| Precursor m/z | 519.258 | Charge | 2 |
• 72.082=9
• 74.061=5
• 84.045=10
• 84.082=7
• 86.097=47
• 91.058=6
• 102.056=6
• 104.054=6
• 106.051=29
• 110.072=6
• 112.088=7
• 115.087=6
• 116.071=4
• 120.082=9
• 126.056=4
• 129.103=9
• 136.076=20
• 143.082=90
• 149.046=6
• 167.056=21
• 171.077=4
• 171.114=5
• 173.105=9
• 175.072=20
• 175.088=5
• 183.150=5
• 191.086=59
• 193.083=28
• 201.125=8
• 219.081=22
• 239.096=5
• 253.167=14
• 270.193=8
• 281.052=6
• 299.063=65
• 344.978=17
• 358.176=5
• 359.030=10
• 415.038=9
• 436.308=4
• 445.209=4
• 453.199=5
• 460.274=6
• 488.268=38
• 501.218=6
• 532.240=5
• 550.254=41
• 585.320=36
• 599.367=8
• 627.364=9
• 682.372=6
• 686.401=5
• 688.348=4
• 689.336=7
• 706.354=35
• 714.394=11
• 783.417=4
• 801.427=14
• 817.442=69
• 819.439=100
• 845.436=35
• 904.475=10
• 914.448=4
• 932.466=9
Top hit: SMIRPPYSS
Estimated probability: 99%
Modified residues: none; Formula: C45H72N12O14S; Calculated mass: 1036.5012 Da; Share of listed intensity explained: 61%; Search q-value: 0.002; Protein match: Amelogenin, Y isoform (AMELY, Q99218); Protein's organism: Homo sapiens; Observed mass: 1036.501 Da; Residues whose order the peaks leave open: S1-M2
Annotation: y7 (819.439), a7 (817.442), a2 (191.086), immonium L/I (86.097), y5 (550.254), b4 (488.268), b5 (585.320), b7 (845.436), y6 (706.354), y1 (106.051), y2 (193.083), b2 (219.081), immonium Y (136.076), y2-H2O (175.072), y7-H2O (801.427), a8 (904.475), b8 (932.466), IR internal (270.193), immonium R-NH3 (112.088), b6 (682.372), a4 (460.274), immonium M (104.054), y5-H2O (532.240), PPY internal (358.176), y4 (453.199), PPYS internal (445.209), y6-H2O (688.348)

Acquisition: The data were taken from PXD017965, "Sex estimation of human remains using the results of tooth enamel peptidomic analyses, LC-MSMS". Organism(s): Homo sapiens. Experimental condition: material: tooth enamel (archaeological remains). No protease was added before measurement. The mass spectrometer was Q Exactive.